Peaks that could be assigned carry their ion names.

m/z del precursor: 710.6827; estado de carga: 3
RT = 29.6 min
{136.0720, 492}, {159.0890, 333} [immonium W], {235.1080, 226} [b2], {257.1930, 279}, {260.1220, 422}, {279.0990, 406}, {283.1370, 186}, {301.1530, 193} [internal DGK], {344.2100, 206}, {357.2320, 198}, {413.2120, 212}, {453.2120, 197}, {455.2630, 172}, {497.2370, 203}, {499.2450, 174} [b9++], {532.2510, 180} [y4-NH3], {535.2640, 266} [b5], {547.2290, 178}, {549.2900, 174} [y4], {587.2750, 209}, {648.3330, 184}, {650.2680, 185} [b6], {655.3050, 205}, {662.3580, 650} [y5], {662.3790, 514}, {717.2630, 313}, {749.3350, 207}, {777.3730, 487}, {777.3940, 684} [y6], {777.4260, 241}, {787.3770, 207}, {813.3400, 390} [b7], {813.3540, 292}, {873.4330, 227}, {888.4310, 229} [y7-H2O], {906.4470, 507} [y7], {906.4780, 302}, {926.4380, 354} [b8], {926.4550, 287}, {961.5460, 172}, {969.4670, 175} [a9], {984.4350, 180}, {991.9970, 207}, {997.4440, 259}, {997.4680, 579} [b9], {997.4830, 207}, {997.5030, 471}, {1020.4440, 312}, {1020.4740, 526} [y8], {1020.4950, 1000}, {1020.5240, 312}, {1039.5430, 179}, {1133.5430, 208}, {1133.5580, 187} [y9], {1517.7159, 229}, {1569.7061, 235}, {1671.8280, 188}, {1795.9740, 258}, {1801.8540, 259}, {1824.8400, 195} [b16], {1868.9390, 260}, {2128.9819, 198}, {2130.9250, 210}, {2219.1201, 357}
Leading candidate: AYDGKDYIALNEDLRSWT 0.50; or AYDGKDYLALNEDLRSWT 0.50
I/L variants: identical fragment masses.
Precursor neutral mass: 2129.026 Da

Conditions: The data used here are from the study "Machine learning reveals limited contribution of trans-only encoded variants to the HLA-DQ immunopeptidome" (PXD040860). Sampled organism(s): Homo sapiens. The sample: run type: fraction series; strain: IHW09023; material: HLA-homozygous B lymphoblastoid cells; medium: RPMI with 15% fetal bovine serum and sodium pyruvate; extract: HLA-DQ-bound peptides (SPVL3 antibody affinity eluate); fraction: RP-HPLC fraction 24. Enzyme field: none; sample not digested. Which instrument? TripleTOF 5600.